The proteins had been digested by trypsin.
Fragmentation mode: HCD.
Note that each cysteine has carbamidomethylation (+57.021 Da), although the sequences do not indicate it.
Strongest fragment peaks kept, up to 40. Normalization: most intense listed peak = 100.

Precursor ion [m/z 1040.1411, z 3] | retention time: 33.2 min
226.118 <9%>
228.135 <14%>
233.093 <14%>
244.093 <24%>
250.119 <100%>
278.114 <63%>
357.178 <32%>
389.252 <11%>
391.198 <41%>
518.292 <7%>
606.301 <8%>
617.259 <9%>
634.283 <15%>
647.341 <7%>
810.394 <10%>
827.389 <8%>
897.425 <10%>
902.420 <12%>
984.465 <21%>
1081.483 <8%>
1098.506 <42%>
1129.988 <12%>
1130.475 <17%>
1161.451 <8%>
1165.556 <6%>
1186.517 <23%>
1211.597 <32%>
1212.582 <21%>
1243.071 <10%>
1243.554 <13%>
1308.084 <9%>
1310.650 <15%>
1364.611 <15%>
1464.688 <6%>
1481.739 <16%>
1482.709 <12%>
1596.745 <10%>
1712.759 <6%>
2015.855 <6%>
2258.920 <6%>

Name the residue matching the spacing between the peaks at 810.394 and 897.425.
The spacing of 87.031 matches serine (S), whose residue mass is 87.032.

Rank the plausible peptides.
1. NYINEILDESSEDDGNVINSSYEENKK | confident

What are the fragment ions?
228.135,int. IN
244.093,int. NE
250.119,a2
278.114,b2
357.178,int. INE
389.252,y3
391.198,b3
518.292,y4
606.301,y10^2+
617.259,b5-NH3
634.283,b5
647.341,y5
810.394,y6
897.425,y7
984.465,y8
1081.483,y9-NH3
1098.506,y9
1129.988,y20^2+
1186.517,y21^2+
1211.597,y10
1243.071,y22^2+
1310.650,y11
1364.611,y24^2+
1464.688,y13-NH3
1481.739,y13
1596.745,y14
2258.920,y20